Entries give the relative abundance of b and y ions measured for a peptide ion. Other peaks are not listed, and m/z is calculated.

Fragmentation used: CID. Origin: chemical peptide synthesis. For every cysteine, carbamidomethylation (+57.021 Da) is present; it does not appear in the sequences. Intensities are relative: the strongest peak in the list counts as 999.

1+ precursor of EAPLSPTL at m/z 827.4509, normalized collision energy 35
- [627.371, 999] (y6)
- [330.202, 201] (y3)
- [498.256, 178] (b5)
- [696.356, 104] (b7)
- [417.234, 92] (y4)
- [298.140, 40] (b3)
- [595.309, 9] (b6)
- [411.224, 5] (b4)
- [698.408, 4] (y7)
- [233.150, 3] (y2)
- [530.318, 2] (y5)

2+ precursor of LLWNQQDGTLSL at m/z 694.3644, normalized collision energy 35
- [1169.595, 999] (b10)
- [783.415, 548] (b6)
- [605.314, 547] (y6)
- [975.474, 541] (y9)
- [1056.511, 514] (b9)
- [655.356, 436] (b5)
- [219.134, 396] (y2)
- [733.373, 303] (y7)
- [413.255, 194] (b3)
- [527.298, 158] (b4)
- [861.431, 150] (y8)
- [332.218, 113] (y3)
- [898.442, 102] (b7)
- [490.287, 80] (y5)
- [227.175, 63] (b2)
- [1256.627, 50] (b11)
- [955.463, 37] (b8)
- [433.266, 28] (y4)
- [1161.553, 19] (y10)

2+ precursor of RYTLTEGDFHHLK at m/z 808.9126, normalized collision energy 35
- [679.318, 999] (b11^2)
- [735.860, 852] (b12^2)
- [936.442, 736] (b8)
- [1220.569, 553] (b10)
- [681.383, 393] (y5)
- [610.788, 211] (b10^2)
- [1083.510, 177] (b9)
- [1083.522, 177] (y9)
- [764.394, 159] (b6)
- [397.256, 104] (y3)
- [853.432, 75] (y7)
- [534.303, 58] (b4)
- [534.315, 58] (y4)
- [1357.628, 48] (b11)
- [635.351, 28] (b5)
- [1460.717, 22] (y12)
- [260.197, 18] (y2)
- [982.474, 16] (y8)
- [821.415, 11] (b7)
- [730.862, 10] (y12^2)
- [796.410, 10] (y6)
- [1297.654, 10] (y11)
- [421.219, 8] (b3)
- [427.219, 8] (y7^2)
- [649.330, 7] (y11^2)
- [1196.606, 7] (y10)
- [1470.712, 5] (b12)
- [320.172, 4] (b2)
- [542.259, 4] (b9^2)
- [542.265, 4] (y9^2)
- [411.211, 3] (b7^2)